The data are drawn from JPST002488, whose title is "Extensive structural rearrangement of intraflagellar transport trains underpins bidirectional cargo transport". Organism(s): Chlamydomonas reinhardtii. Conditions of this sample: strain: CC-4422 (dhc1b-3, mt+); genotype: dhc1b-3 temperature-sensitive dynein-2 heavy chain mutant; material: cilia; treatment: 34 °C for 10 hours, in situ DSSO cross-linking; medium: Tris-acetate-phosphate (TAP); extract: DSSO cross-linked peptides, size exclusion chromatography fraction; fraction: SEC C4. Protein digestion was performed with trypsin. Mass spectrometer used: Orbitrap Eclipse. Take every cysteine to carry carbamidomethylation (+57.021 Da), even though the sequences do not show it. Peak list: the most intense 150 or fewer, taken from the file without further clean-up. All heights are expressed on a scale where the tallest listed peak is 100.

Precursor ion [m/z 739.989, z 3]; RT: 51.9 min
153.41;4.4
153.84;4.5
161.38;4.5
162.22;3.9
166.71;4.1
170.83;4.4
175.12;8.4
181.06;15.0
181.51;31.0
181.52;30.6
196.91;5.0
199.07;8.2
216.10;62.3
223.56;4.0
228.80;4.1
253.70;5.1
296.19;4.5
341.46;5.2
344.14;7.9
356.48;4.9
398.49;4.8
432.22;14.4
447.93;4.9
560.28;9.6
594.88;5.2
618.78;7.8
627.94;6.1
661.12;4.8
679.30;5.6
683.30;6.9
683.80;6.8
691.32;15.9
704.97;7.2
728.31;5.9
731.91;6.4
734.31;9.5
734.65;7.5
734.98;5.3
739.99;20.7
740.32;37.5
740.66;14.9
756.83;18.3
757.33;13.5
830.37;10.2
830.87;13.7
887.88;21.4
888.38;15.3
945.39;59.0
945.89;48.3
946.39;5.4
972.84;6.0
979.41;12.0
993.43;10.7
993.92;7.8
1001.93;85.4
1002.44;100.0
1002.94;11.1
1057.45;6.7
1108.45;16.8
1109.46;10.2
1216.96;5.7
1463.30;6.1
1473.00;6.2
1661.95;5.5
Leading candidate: SQLDDFFEKECQMQAADR
P(correct): 99%
Mods: only the fixed ones
Formula: C92H140N26O34S2
Monoisotopic mass: 2216.9467 Da
Explained intensity: 77%
Bonds covered: 13 of 17
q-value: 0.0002
From protein: Uncharacterized protein (CHLRE_16g677000v5, A0A2K3CVB0)
Residues: 536-553
Measured neutral mass: 2216.945 Da
Peaks accounted for:
y1: 175.12
y4: 432.22
y5: 560.28
y6: 691.32
y8: 979.41
y9: 1108.45
y10^2+: 618.78
y11^2+: 683.30
y12^2+: 756.83
y13^2+: 830.37
y14^2+: 887.88
y15^2+: 945.39
y16^2+: 1001.93
b2: 216.10
y16-NH3^2+: 993.43
y17-NH3^2+: 1057.45
b2-NH3: 199.07
prec-NH3^3+: 734.31
prec^3+: 739.99
int LDD: 344.14
y11^2+ isotope: 683.80
prec-NH3^3+ isotope: 734.65
prec-NH3^3+ 2nd isotope: 734.98
prec^3+ isotope: 740.32
prec^3+ 2nd isotope: 740.66
y12^2+ isotope: 757.33
y13^2+ isotope: 830.87
y14^2+ isotope: 888.38
y15^2+ isotope: 945.89
y15^2+ 2nd isotope: 946.39
y16-NH3^2+ isotope: 993.92
y16^2+ isotope: 1002.44
y16^2+ 2nd isotope: 1002.94
y9 isotope: 1109.46